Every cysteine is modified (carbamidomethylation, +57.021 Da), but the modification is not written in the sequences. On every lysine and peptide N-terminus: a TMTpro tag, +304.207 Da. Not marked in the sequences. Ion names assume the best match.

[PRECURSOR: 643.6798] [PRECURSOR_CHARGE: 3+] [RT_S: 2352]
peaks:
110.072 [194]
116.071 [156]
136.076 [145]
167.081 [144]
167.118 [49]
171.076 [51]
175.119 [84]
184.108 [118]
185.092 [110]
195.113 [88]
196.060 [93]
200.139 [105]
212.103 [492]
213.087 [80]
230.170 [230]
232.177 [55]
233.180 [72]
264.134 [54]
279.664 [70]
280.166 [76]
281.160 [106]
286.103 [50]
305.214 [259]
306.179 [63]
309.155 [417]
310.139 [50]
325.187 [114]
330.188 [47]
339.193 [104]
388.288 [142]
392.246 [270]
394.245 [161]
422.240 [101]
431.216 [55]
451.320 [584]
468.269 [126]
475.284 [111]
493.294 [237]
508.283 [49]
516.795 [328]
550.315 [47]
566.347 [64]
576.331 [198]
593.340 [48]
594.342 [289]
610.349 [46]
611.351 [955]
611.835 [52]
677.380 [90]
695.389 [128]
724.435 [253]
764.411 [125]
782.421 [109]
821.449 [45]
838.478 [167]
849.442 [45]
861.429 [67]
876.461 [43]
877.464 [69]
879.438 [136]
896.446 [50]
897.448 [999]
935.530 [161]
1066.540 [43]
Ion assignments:
- 167.118: int(PP-CO)
- 184.108: int(PN-CO)
- 185.092: int(DP-CO)
- 195.113: int(PP)
- 212.103: int(PN)
- 213.087: int(DP)
- 305.214: intact tag
- 306.179: y2 2+
- 309.155: int(PPN)
- 310.139: int(DPP)
- 325.187: int(PNI)
- 392.246: b1
- 422.240: int(PPNI)
- 451.320: y1
- 468.269: y5 2+
- 475.284: b2-H2O
- 493.294: b2
- 508.283: y6-NH3 2+
- 516.795: y6 2+
- 566.347: a3
- 576.331: b3-H2O
- 593.340: y2-H2O
- 594.342: b3
- 611.351: y2
- 677.380: b4-H2O
- 695.389: b4
- 724.435: y3
- 764.411: b5-H2O
- 782.421: b5
- 821.449: y4-NH3
- 838.478: y4
- 879.438: b6-H2O
- 897.448: b6
- 935.530: y5
Rank 1: STTTSDPPNICK
Est. probability: 99%
Elemental formula: C69[13C]14H139N17[15N]4O28S | Calculated mass: 1928.0170 Da | Error: +0.3 ppm | Cleavages seen: 11 of 11 | From protein: Protein PRRC2C (PRRC2C, Q9Y520) | Protein's organism: Homo sapiens | Precursor neutral mass: 1928.018 Da

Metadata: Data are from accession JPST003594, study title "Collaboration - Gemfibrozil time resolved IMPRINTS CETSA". The origin of the sample is Homo sapiens. Recorded for this sample: strain: PC3; fraction: 8. Proteins were proteolysed with trypsin. Acquired on Q Exactive with HCD.